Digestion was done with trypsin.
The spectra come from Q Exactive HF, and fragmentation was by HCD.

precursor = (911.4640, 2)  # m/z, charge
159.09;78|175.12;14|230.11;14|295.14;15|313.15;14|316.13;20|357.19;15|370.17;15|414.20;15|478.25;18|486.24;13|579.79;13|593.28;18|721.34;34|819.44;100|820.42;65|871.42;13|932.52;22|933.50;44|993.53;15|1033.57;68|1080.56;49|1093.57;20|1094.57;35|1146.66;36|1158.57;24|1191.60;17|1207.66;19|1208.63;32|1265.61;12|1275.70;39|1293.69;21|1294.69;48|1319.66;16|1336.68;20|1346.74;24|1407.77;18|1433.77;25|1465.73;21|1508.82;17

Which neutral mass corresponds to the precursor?
In daltons, 1820.913, from (m/z − 1.00728) × 2.

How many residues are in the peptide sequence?
A total of 15 residues.

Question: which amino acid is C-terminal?
K (lysine).

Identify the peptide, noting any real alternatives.
GIWEQQFLVQDTTEK
Assignment confidence: 99%

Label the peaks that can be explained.
159.09: imm W
1080.56: y9
933.50: y8
721.34: y6
1208.63: y10
1465.73: y12
1336.68: y11
478.25: y4
593.28: y5
1191.60: y10-NH3
1319.66: y11-NH3
357.19: b3
486.24: b4
871.42: b7-H2O

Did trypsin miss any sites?
None present.

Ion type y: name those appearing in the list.
y4, y5, y6, y8, y9, y10, y11 and y12.